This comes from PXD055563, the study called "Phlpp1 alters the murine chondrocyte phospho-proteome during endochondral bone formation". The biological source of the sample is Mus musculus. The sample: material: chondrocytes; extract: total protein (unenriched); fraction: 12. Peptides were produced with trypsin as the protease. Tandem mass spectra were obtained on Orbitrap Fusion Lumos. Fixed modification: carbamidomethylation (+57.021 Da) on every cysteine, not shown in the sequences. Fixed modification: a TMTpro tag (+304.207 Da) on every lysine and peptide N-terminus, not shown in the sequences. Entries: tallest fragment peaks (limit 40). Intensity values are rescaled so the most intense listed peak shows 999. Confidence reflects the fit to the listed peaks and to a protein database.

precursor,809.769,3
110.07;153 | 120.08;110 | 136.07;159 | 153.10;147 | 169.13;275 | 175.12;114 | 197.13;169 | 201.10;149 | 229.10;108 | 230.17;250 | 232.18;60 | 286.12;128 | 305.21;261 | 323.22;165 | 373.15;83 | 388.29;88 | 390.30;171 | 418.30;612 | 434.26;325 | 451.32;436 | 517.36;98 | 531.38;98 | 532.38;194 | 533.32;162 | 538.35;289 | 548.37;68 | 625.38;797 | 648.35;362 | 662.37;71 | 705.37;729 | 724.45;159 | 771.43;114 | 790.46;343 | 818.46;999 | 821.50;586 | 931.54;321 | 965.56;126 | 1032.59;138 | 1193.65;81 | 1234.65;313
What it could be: {"EVDGLLTSDPMGSPVSSK": "99%"}
Molecular formula: C92[13C]14H177N21[15N]4O36S; Explained intensity: 73%; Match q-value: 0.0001; From protein: Ataxin-2-like protein (Atxn2l, Q7TQH0); Residues: 585-602; Protein's organism: Mus musculus; Measured neutral mass: 2426.285 Da; Order not fixed by the main ion series: S8-D9, P10-M11, G12-S13
Peak assignments: y1 = 451.32, y2 = 538.35, y3 = 625.38, y4 = 724.45, y5 = 821.50, y7 = 965.56, y9 = 1193.65, b1 = 434.26, b2 = 533.32, b3 = 648.35, b4 = 705.37, b5 = 818.46, b6 = 931.54, b7 = 1032.59, b9 = 1234.65, a5 = 790.46, int PV-CO = 169.13, int PV = 197.13, int PM-CO = 201.10, int PM = 229.10, int PMG = 286.12, int PMGS = 373.15, tag ion = 305.21